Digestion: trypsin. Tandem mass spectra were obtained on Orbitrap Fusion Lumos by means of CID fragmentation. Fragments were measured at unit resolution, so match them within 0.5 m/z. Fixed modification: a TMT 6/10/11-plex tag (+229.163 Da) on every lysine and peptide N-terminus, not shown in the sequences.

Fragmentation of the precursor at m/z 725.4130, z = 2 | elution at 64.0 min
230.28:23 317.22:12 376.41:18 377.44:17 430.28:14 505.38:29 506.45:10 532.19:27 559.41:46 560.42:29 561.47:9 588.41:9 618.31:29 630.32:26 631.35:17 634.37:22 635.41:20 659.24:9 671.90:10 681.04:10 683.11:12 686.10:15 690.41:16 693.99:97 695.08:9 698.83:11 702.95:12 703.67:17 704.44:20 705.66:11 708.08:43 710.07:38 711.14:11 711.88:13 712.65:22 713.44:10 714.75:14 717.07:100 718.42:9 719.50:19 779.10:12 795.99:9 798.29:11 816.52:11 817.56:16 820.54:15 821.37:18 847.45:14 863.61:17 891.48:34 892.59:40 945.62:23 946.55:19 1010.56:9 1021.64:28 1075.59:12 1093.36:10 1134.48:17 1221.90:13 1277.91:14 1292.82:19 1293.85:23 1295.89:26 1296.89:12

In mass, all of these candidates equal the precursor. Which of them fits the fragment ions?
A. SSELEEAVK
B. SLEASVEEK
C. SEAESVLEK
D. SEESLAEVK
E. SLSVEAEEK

B, that is, SLEASVEEK. Per candidate, the matched b and y ions number 2 for A, 12 for B, 6 for C, 2 for D and 8 for E.

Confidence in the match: secure
Ion assignments: b1 (317.22), y1 (376.41), b2 (430.28), y2 (505.38), y2 M+1 (506.45), b3 (559.41), b4 (630.32), y3 (634.37), b6 (816.52), y5 (820.54), y6 (891.48), b7 (945.62)